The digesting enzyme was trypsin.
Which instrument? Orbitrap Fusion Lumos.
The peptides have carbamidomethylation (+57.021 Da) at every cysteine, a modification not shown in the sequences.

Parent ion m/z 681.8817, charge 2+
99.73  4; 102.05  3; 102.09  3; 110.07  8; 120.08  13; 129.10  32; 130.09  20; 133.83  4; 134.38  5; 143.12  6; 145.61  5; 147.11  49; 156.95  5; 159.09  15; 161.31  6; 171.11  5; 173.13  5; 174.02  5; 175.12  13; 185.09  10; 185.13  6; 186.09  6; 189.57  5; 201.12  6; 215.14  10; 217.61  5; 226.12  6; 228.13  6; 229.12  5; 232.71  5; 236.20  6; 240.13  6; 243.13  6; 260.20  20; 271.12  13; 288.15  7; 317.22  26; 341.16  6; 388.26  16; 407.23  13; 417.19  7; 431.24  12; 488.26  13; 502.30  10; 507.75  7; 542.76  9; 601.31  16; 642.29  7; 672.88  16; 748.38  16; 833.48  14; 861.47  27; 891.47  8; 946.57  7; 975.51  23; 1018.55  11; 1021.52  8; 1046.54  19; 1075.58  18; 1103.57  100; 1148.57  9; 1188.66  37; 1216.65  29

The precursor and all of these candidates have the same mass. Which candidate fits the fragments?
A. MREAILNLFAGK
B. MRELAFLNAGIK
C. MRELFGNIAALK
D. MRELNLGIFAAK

B
Matches among the b and y ions: 6 for A, 18 for B, 8 for C and 6 for D.

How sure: near certain
Peak annotations:
imm E	102.05
imm F	120.08
y1-18	129.10
y1-17	130.09
internal GI-28	143.12
y1	147.11
internal GI	171.11
internal LA	185.13
internal NA	186.09
internal EL-28	215.14
internal LN	228.13
internal EL	243.13
y2	260.20
b2-17	271.12
b2	288.15
y3	317.22
y4	388.26
b3	417.19
b7^2	431.24
b8^2	488.26
y5	502.30
b5	601.31
precursor-18^2	672.88
b6	748.38
y8	833.48
b7	861.47
y9	946.57
b8	975.51
a9	1018.55
b9	1046.54
b10	1103.57
a11	1188.66
b11	1216.65